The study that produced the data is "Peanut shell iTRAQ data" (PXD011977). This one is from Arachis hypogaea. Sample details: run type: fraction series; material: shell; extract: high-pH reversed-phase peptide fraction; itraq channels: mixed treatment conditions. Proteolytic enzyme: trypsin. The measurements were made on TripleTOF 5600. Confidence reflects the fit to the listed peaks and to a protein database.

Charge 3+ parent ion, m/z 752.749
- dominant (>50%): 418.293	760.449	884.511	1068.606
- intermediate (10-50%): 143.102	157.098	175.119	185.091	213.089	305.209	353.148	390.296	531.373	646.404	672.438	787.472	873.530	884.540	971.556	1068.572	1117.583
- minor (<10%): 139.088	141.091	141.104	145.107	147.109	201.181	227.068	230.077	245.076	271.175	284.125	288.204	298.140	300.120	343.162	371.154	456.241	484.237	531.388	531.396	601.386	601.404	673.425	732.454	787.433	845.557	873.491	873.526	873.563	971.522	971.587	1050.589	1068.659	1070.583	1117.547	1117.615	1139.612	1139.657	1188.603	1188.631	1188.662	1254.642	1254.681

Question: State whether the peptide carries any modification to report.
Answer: Yes, the peptide carries an iTRAQ 8-plex tag on the N-terminus.

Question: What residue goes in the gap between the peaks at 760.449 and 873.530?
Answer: The residue matching the gap of 113.081 is leucine or isoleucine (L/I), residue mass 113.084.

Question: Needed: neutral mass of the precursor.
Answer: 2255.225 Da, calculated as (m/z − 1.00728) × 3.

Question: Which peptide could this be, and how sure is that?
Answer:
1) [iTRAQ8plex]-IIDNIEDAPSPDASLLLR - 99%

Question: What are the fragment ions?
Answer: 175.12 is y1; 288.20 is y2; 601.40 is y5; 672.44 is y6; 787.47 is y7; 884.51 is y8; 971.56 is y9; 1068.61 is y10; 1139.66 is y11; 1254.68 is y12; 418.29 is b1; 531.37 is b2; 646.40 is b3; 760.45 is b4; 873.53 is b5; 1117.62 is b7; 1188.63 is b8; 271.18 is y2-NH3; 1050.59 is y10-H2O; 390.30 is a1; 732.45 is a4; 157.10 is PS-CO internal; 185.09 is PS internal; 213.09 is PD internal; 227.07 is ED-H2O internal; 230.08 is DN internal; 245.08 is ED internal; 284.13 is DAP internal; 300.12 is SPD internal; 343.16 is IDN internal; 371.15 is DAPS internal; 484.24 is PDASL internal

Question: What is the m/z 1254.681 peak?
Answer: At m/z 1254.681 the ion is y12, which denotes the last 12 residues (DAPSPDASLLLR), charge 1+.

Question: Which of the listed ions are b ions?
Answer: b1, b2, b3, b4, b5, b7 and b8.

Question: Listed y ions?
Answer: y1, y2, y5, y6, y7, y8, y9, y10, y11 and y12.

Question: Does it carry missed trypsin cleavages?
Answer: There are none.